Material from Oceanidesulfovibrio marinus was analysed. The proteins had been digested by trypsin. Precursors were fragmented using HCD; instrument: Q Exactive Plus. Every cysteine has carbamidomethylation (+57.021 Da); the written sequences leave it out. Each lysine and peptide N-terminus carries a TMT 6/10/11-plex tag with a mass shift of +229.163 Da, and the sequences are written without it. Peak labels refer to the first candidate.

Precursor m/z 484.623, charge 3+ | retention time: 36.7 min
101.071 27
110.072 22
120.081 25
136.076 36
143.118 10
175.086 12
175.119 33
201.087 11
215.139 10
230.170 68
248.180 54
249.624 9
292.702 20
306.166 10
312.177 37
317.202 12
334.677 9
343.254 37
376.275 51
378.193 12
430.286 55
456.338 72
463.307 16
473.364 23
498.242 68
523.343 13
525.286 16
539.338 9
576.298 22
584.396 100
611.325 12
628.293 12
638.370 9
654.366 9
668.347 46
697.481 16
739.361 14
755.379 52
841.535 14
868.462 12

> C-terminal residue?
Arginine (R)

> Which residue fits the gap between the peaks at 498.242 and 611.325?
Here the gap is 113.083, a match for leucine or isoleucine (L/I) with its residue mass of 113.084.

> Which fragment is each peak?
175.12 (y1 +R), 312.18 (y2 +H), 498.24 (y4 +GE), 249.62 (y4++), 611.33 (y5 +L), 306.17 (y5++), 668.35 (y6 +G), 334.68 (y6++), 755.38 (y7 +S), 378.19 (y7++), 868.46 (y8 +L), 343.25 (b1 +I), 456.34 (b2 +I), 584.40 (b3 +Q), 697.48 (b4 +L), 841.54 (b6 +SG), 101.07 (imm Q), 110.07 (imm H), 230.17 (tag ion)

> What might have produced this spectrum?
IIQLSGLGEHR
Certainty: 0.99
Other contenders: nothing close

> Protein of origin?
Glycerophosphoryl diester phosphodiesterase (DQK91_15225, A0A6P1ZHH1), residues 95 to 105.

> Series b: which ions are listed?
b1, b2, b3, b4 and b6.

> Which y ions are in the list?
y1, y2, y4, y5, y6, y7 and y8.